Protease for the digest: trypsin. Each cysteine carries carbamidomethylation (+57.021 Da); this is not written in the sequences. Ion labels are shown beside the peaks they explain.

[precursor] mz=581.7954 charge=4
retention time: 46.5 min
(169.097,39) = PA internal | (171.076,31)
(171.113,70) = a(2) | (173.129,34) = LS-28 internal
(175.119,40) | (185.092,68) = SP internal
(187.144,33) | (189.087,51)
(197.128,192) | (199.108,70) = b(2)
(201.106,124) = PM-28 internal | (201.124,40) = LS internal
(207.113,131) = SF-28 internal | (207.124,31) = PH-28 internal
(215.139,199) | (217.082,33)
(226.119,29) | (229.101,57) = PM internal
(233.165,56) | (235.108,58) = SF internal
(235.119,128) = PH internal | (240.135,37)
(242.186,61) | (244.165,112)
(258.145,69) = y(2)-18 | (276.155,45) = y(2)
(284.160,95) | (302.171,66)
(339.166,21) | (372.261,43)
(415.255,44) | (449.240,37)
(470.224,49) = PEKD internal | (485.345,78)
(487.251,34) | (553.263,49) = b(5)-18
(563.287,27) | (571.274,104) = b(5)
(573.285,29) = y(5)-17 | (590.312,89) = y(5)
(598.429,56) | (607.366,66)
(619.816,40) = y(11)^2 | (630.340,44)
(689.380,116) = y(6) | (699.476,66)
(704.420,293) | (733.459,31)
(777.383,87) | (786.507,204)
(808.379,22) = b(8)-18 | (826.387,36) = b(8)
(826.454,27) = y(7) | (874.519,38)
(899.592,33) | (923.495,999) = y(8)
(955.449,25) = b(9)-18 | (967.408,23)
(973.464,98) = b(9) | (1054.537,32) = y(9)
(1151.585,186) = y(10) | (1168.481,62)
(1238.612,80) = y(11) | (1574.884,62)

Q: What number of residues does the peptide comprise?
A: The peptide is 21 residues long.

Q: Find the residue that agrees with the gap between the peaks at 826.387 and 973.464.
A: The step is 147.077; phenylalanine (F) has residue mass 147.068 and matches it.

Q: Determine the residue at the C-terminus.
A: Lysine (K).

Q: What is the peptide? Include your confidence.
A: TPEKDPASFLSPMPHVQSVEK
Chance of being right: 0.99
Lower-ranked matches: none
Likely co-fragmented peptide: EINSSDHTISEGSAISTILKPK, charge 4, m/z 582.56; its peaks: 244.165 y(2), 372.261 y(3), 485.345 y(4), 598.429 y(5), 699.476 y(6), 786.507 y(7), 899.592 y(8)